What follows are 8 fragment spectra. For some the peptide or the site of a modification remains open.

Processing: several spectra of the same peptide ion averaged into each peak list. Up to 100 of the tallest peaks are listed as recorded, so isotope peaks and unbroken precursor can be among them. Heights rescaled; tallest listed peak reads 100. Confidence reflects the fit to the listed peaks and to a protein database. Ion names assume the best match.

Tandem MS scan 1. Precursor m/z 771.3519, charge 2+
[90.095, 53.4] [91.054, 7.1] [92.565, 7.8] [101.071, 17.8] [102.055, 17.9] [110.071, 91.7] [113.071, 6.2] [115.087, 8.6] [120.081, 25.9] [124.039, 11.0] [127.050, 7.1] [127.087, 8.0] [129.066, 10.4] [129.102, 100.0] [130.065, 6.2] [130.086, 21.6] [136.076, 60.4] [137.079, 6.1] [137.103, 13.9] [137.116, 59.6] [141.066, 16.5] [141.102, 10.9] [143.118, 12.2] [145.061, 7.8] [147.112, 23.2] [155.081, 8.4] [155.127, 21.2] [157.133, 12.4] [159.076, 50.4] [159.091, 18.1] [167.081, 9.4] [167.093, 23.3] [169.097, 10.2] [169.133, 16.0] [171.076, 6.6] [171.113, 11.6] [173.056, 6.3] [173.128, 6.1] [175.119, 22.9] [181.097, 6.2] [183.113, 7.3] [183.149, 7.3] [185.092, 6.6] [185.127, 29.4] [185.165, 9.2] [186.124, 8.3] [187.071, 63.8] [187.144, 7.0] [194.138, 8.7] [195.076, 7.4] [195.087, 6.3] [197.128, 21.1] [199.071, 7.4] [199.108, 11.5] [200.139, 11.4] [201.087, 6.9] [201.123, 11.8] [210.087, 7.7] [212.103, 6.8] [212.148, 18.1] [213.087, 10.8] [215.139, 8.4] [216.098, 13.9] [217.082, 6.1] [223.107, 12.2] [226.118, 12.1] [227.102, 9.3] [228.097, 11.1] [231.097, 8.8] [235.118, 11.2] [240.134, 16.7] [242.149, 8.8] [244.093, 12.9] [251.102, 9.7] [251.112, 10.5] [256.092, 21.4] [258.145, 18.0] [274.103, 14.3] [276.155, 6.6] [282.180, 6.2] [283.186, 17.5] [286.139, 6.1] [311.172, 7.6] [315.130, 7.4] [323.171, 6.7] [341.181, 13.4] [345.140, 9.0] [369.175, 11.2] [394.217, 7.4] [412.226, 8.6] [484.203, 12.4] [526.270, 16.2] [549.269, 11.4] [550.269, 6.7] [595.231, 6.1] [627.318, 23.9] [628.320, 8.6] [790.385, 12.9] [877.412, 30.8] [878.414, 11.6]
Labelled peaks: y3 = 276.16 | b2 = 187.07 | b3 = 286.14 | y1-H2O = 130.09 | a2 = 159.08 | a3 = 258.15 | imm E = 102.06 | imm Y = 136.08 | imm Y iso1 = 137.08
Assignment: DAVN[Deamidated]GTISYTNEAGK[Deamidated]
Match probability: 50%
Other candidates: DAVNGTISYTN[Deamidated]EAGK[Deamidated] 10%
The peaks do not settle the modification site.

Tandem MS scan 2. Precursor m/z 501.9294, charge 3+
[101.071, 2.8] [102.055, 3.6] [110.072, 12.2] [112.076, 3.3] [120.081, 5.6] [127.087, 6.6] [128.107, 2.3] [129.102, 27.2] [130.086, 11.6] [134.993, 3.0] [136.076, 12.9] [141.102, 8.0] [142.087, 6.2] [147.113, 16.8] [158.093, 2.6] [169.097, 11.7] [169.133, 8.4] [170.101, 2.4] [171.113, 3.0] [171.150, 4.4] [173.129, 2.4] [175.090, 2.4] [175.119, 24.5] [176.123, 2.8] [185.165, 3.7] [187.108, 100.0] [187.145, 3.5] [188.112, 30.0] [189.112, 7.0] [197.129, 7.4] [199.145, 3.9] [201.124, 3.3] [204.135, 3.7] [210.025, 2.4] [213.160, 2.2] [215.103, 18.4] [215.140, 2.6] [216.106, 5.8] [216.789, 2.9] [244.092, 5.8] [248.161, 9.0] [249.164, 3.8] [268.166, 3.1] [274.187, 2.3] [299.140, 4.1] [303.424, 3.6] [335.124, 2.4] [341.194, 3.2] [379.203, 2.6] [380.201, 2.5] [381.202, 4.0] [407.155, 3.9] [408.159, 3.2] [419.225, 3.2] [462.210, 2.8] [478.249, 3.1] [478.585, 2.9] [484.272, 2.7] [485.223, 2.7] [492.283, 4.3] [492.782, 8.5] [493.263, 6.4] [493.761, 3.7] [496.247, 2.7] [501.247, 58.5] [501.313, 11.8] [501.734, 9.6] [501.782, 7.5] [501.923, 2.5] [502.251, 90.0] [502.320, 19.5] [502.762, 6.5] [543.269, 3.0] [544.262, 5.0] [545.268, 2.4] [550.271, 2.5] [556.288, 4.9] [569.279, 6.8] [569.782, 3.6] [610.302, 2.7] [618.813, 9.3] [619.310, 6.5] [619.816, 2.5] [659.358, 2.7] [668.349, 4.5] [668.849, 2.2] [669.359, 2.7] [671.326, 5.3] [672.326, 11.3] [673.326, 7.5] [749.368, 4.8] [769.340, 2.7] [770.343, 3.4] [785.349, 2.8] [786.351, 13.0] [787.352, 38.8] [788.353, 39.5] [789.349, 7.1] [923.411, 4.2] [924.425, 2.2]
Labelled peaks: y1 = 147.11 | y2 = 204.14 | y3 = 341.19 | y7 = 749.37 | y8 = 923.41 | y8 2+ = 462.21 | y10 2+ = 569.28 | y11 2+ = 618.81 | y12 2+ = 668.35 | y13 3+ = 478.25 | b2 = 169.10 | b3 = 268.17 | y1-H2O = 129.10 | y1-NH3 = 130.09 | y2-NH3 = 187.11 | y11-NH3 2+ = 610.30 | a2 = 141.10 | p-NH3 3+ = 496.25 | p 3+ = 501.92 | imm H = 110.07 | b2 iso1 = 170.10 | y2-NH3 iso1 = 188.11 | y2-NH3 iso2 = 189.11 | y13 3+ iso1 = 478.59 | y10 2+ iso1 = 569.78 | y11 2+ iso1 = 619.31 | y11 2+ iso2 = 619.82 | y12 2+ iso1 = 668.85 | y12 2+ iso2 = 669.36 | y8 iso1 = 924.43
Assignment: APVVTIM[Carbamyl]GHVDHGK
Match probability: 99%
PTMs: carbamylation on M7 | Protein: Translation initiation factor IF-2 (infB, P0A705)

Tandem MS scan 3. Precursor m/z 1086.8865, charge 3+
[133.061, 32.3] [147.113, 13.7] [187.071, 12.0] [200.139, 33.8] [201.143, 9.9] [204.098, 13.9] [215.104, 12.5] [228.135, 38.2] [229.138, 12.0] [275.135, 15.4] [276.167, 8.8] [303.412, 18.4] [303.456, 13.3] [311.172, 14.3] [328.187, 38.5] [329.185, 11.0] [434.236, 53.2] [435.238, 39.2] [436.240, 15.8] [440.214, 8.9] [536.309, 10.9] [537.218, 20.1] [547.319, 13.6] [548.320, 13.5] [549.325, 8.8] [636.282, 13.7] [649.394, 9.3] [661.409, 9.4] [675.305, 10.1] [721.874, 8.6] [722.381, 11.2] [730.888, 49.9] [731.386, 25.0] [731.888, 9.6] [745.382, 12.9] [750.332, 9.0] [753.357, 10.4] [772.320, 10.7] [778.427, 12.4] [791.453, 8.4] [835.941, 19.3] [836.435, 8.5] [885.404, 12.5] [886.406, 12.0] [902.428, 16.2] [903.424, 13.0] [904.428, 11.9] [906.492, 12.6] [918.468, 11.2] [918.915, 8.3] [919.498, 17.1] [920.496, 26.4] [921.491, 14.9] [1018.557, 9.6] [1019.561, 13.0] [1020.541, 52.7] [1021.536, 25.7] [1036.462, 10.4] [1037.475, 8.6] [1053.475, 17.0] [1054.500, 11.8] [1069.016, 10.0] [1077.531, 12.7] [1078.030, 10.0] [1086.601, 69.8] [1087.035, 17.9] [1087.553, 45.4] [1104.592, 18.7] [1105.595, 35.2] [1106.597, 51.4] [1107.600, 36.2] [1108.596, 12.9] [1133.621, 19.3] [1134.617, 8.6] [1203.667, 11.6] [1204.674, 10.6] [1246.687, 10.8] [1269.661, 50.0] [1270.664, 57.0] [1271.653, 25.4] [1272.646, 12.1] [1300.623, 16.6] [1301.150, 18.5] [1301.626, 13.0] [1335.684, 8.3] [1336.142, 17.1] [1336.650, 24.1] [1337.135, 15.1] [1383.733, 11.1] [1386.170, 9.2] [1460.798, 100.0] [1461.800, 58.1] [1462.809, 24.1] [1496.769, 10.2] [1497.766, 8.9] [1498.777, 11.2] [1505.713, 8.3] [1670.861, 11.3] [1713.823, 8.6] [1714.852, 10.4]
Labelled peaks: y1 = 147.11 | y4 = 536.31 | y5 = 649.39 | y6 = 778.43 | y7 = 906.49 | y8 = 1020.54 | y9 = 1133.62 | y10 = 1246.69 | y12 = 1460.80 | y12 2+ = 730.89 | b2 = 215.10 | y12-NH3 2+ = 722.38 | b18-H2O 2+ = 1054.50 | internal LQS-H2O = 311.17 | internal VDL = 328.19 | internal LQS = 329.19 | y12 2+ iso1 = 731.39 | y12 2+ iso2 = 731.89 | y8 iso1 = 1021.54 | y9 iso1 = 1134.62 | y12 iso1 = 1461.80 | y12 iso2 = 1462.81
Assignment: DVDNAY[Trioxidation]M[Oxidation]IKVELQSKVDLLNQEIEFLK
Match probability: 90%
PTMs: trioxidation on Y6 and oxidation on M7

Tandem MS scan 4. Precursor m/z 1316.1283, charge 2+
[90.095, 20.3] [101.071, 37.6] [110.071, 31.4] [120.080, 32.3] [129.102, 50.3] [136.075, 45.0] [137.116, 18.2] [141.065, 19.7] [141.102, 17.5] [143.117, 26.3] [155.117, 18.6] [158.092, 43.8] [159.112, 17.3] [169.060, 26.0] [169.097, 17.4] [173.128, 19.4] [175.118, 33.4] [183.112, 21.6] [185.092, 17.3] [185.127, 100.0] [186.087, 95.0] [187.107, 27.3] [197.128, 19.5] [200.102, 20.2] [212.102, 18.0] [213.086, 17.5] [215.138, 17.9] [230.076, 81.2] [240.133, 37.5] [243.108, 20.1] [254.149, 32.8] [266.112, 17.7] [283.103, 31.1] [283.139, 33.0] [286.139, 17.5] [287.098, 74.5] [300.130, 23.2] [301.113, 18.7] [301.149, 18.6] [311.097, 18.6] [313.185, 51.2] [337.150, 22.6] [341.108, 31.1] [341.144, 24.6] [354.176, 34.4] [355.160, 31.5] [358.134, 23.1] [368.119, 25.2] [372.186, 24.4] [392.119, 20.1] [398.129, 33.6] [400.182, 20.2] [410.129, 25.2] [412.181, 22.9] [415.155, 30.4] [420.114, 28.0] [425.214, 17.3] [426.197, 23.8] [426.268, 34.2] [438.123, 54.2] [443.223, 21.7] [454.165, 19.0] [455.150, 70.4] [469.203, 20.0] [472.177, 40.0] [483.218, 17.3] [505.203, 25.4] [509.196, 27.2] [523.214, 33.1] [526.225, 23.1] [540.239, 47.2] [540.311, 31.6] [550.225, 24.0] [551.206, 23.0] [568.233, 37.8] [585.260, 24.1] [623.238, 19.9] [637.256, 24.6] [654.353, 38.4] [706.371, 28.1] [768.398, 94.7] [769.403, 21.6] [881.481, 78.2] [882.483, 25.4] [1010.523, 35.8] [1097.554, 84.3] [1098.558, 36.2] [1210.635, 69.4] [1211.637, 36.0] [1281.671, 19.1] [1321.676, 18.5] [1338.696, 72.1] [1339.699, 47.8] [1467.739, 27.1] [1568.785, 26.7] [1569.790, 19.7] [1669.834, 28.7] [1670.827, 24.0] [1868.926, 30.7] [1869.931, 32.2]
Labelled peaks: y1 = 175.12 | b2 = 186.09 | b3 = 300.13 | b4 = 415.16 | b5 = 472.18 | b6 = 585.26 | b2-NH3 = 169.06 | b3-NH3 = 283.10 | b4-NH3 = 398.13 | b5-H2O = 454.17 | b5-NH3 = 455.15 | b6-NH3 = 568.23 | a2 = 158.09
Assignment: NANDGISVAQ[Deamidated]TTEGALSEINNNLQ[Deamidated]R
Match probability: 15%
Other candidates: NANDGISVAQ[Deamidated]TTEGALSEIN[Deamidated]NNLQR 10%; NANDGISVAQ[Deamidated]TTEGALSEINN[Deamidated]NLQR 10%; NANDGISVAQ[Deamidated]TTEGALSEINNN[Deamidated]LQR 10%
The peaks do not settle the modification site.

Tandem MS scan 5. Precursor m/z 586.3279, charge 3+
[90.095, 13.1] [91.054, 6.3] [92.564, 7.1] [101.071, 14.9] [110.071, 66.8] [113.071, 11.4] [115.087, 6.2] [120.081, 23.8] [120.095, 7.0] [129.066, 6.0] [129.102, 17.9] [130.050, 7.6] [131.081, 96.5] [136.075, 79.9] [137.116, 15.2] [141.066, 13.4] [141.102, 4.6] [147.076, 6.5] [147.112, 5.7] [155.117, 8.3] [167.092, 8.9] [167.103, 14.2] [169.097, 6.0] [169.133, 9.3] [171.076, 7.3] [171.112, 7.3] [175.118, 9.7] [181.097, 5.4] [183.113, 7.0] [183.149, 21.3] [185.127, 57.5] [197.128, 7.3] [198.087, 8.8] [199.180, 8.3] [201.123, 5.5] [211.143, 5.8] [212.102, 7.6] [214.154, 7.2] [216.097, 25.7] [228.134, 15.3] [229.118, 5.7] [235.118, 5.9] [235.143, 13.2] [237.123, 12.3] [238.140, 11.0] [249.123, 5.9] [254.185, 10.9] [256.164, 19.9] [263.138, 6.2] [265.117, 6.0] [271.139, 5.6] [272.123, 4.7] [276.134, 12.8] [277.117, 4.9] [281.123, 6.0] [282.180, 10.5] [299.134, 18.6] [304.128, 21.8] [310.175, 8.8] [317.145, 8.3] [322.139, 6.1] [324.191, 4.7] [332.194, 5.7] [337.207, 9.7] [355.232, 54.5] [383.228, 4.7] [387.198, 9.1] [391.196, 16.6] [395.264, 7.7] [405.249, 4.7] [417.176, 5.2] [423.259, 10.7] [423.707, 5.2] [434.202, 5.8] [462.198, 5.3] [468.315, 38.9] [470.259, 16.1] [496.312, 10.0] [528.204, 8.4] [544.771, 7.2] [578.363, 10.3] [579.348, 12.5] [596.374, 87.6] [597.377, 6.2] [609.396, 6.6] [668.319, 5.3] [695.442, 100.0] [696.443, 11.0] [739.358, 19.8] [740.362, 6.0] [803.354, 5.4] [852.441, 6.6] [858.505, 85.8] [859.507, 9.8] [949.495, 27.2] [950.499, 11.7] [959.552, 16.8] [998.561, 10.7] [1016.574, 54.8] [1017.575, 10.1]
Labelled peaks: y1 = 185.13 | y2 = 256.16 | y3 = 355.23 | y4 = 468.32 | y5 = 596.37 | y6 = 695.44 | y7 = 858.51 | y8 = 959.55 | y9 = 1016.57 | y5-NH3 = 579.35 | y9-H2O = 998.56 | b9-NH3 2+ = 391.20 | internal AG = 129.07 | internal VA = 171.11 | internal SAG-H2O = 198.09 | internal SAG = 216.10 | internal VQ = 228.13 | internal YV-CO = 235.14 | internal TY-CO = 237.12 | internal YV = 263.14 | internal TY = 265.12 | internal GTY-H2O = 304.13 | internal SAGT = 317.15 | internal GTY = 322.14 | imm Q = 101.07 | imm Y = 136.08 | y5 iso1 = 597.38 | y6 iso1 = 696.44 | y7 iso1 = 859.51 | y9 iso1 = 1017.58
Assignment: GGQLARSAGTYVQIVAR[Label:13C(6)15N(4)]
Match probability: 98%
PTMs: a heavy SILAC label on R17 | Protein: Large ribosomal subunit protein uL2 (rplB, P60422)

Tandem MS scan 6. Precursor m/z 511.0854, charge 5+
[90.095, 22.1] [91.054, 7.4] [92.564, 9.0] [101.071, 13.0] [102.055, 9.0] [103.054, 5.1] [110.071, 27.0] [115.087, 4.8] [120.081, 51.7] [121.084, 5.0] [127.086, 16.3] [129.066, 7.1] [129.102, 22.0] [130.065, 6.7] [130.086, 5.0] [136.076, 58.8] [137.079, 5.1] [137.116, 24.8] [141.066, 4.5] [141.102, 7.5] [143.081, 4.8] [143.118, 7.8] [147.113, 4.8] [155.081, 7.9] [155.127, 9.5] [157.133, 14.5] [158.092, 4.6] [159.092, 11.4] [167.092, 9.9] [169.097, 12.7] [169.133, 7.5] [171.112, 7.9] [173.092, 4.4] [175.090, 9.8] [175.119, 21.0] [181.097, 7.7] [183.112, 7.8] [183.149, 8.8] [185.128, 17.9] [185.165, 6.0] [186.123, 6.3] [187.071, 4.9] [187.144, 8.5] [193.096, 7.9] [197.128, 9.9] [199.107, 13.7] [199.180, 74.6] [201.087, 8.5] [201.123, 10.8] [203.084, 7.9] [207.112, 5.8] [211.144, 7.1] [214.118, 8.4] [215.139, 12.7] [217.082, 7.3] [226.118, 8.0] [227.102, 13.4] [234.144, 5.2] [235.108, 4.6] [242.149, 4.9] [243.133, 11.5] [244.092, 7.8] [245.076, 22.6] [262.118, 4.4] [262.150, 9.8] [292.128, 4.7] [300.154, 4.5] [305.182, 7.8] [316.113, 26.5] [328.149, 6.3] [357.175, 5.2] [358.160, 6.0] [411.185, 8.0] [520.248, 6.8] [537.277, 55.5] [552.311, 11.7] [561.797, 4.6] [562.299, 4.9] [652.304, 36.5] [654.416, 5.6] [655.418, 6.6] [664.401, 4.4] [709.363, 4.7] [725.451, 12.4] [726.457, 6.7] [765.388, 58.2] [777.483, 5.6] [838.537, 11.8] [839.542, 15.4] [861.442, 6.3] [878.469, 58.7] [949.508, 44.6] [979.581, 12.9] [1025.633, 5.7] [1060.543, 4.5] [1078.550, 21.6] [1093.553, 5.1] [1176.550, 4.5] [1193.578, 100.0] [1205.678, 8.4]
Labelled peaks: y1 = 175.12 | y4 = 537.28 | y5 = 652.30 | y6 = 765.39 | y7 = 878.47 | y8 = 949.51 | y9 = 1078.55 | y10 = 1193.58 | y1-NH3 = 158.09 | y4-NH3 = 520.25 | y7-NH3 = 861.44 | y9-H2O = 1060.54 | y10-NH3 = 1176.55 | internal DEA = 316.11 | internal LDQ = 357.18 | internal IDE = 358.16 | imm Q = 101.07 | imm E = 102.06 | imm Y = 136.08 | imm Y iso1 = 137.08
Assignment: NLRQQVLNR[Label:13C(6)15N(4)]LIDEALLDQYAR
Match probability: 90%
PTMs: a heavy SILAC label on R9

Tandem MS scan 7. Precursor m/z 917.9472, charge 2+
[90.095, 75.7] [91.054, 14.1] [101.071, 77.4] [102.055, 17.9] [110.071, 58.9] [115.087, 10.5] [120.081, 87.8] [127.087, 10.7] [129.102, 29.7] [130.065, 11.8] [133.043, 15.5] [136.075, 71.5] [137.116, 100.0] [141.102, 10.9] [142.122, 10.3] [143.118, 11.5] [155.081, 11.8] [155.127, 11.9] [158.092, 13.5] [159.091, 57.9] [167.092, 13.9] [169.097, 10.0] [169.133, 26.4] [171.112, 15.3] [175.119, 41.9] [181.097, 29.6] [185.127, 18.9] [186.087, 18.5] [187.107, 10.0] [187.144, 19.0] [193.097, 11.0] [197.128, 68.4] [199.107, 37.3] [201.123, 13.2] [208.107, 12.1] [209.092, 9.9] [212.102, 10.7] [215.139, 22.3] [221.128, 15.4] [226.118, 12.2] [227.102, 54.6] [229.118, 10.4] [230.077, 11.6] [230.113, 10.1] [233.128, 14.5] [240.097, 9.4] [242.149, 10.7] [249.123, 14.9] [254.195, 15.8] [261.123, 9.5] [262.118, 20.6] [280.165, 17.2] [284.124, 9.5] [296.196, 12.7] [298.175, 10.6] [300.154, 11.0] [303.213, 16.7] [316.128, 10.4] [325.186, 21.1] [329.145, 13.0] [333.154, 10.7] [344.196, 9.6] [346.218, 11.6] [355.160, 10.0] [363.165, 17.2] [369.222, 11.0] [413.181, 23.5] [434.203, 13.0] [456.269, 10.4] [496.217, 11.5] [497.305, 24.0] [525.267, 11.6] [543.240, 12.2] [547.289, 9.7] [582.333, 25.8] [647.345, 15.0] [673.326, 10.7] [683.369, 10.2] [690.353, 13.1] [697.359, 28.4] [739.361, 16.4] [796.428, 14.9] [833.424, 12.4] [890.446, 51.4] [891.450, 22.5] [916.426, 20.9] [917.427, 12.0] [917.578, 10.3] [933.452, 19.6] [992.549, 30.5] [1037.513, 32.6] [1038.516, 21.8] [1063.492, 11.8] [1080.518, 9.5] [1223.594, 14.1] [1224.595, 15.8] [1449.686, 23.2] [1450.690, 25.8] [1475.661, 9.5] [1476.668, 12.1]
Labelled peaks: y1 = 175.12 | y2 = 303.21 | y5 = 647.35 | y6 = 833.42 | y7 = 890.45 | y8 = 1037.51 | y9 = 1223.59 | y11 = 1449.69 | y1-NH3 = 158.09 | imm Q = 101.07 | imm E = 102.06 | imm F = 120.08 | imm W = 159.09 | y7 iso1 = 891.45 | y8 iso1 = 1038.52 | y9 iso1 = 1224.60 | y11 iso1 = 1450.69
Assignment: LT[Carbamyl]QPEWFGWSQEKR
Match probability: 99%
PTMs: carbamylation on T2 | Protein: Periplasmic oligopeptide-binding protein OppA (oppA, P23843)

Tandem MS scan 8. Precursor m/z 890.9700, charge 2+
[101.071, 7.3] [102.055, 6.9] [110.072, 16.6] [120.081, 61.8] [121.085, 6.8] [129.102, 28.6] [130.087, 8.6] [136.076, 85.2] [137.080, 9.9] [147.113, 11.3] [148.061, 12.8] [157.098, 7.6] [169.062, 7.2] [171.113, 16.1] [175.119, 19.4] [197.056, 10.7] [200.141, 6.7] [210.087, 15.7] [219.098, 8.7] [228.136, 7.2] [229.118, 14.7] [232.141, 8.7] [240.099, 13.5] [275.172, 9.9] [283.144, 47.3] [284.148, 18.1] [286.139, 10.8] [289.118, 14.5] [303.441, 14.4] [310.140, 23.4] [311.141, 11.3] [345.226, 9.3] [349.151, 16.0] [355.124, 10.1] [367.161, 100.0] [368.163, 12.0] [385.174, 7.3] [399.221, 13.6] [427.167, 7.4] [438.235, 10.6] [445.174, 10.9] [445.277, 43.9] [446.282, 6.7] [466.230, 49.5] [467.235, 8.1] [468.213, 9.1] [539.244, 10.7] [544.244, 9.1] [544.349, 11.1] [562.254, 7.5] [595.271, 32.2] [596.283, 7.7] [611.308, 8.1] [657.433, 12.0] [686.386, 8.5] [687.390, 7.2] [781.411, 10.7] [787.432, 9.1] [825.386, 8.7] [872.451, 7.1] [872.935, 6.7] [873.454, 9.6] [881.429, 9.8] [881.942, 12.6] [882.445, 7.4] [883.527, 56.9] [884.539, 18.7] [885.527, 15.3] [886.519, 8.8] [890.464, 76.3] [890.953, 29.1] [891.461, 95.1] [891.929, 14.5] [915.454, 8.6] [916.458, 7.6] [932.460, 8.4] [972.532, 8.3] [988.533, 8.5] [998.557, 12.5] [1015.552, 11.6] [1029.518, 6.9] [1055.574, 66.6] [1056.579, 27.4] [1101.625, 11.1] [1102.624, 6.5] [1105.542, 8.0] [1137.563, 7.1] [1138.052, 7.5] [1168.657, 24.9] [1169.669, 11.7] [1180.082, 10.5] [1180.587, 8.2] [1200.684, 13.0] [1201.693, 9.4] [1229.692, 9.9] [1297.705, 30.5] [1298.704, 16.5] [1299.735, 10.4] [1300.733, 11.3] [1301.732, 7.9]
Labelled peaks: y1 = 147.11 | y2 = 275.17 | y4 = 445.28 | y5 = 544.35 | y6 = 657.43 | y8 = 883.53 | y9 = 998.56 | y10 = 1055.57 | y11 = 1168.66 | y12 = 1297.71 | b4 = 385.17 | y1-H2O = 129.10 | y1-NH3 = 130.09 | b2-H2O = 197.06 | b3-H2O = 310.14 | b4-H2O = 367.16 | b5-H2O = 466.23 | b6-H2O = 595.27 | internal DLG = 286.14 | internal LGVE = 399.22 | imm Q = 101.07 | imm E = 102.06 | b3-H2O iso1 = 311.14 | b4-H2O iso1 = 368.16 | y4 iso1 = 446.28 | b5-H2O iso1 = 467.24 | b6-H2O iso1 = 596.28 | y8 iso1 = 884.54 | y10 iso1 = 1056.58 | y11 iso1 = 1169.67 | y12 iso1 = 1298.70
Assignment: [Acetyl]-GDLGVEIGDPELVGIQK
Match probability: 99%
PTMs: acetylation on the N-terminus | Protein: Pyruvate kinase II (pykA, P21599)

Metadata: Organism of origin: Escherichia coli. Fragmentation was done with HCD.